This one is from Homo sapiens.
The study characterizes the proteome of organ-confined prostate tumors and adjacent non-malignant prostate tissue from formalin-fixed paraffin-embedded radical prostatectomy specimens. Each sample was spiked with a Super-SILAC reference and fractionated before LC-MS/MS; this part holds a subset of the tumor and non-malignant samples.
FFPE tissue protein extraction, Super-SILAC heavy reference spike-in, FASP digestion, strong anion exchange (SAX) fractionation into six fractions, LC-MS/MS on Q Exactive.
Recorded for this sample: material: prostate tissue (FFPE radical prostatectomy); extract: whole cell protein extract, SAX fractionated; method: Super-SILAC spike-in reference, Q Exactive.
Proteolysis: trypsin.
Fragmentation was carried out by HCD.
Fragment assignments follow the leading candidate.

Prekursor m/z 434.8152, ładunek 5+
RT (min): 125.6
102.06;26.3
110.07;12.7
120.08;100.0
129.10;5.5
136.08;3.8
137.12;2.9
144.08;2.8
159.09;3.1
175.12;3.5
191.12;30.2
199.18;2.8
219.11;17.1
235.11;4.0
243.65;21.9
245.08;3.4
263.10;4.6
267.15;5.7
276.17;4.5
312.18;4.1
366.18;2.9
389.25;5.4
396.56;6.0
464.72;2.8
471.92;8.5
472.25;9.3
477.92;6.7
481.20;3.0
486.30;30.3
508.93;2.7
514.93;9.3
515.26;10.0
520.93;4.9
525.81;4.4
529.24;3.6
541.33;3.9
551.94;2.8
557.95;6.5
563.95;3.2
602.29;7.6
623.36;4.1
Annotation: y1 (175.12) | y2 (276.17) | y3 (389.25) | y4 (486.30) | y4^2 (243.65) | y5 (623.36) | y5^2 (312.18) | y8^2 (525.81) | y9^3 (396.56) | y11^3 (477.92) | y12^3 (520.93) | y13^3 (563.95) | y14^3 (602.29) | b2 (219.11) | b3 (366.18) | b4 (481.20) | a2 (191.12) | int(FD-CO) (235.11) | int(DE) (245.08) | int(FD) (263.10) | immonium E (102.06) | immonium H (110.07) | immonium F (120.08) | immonium W (159.09)
Top candidate: AFFDEEEDHWKLHPITR
Probability: 99%
Modified residues: none
Chemical formula: C100H140N26O29
Theoretical neutral mass: 2169.0280 Da
Error: +5.4 ppm
Explained intensity: 79%
Bonds covered: 12 of 16
Protein match: Kinesin-like protein KIF3B (KIF3B, O15066)
Position in protein: 603-619
Taxon: Homo sapiens
Neutral mass: 2169.040 Da
Residues whose order the peaks leave open: A1-F2, E7-D8, W10-L12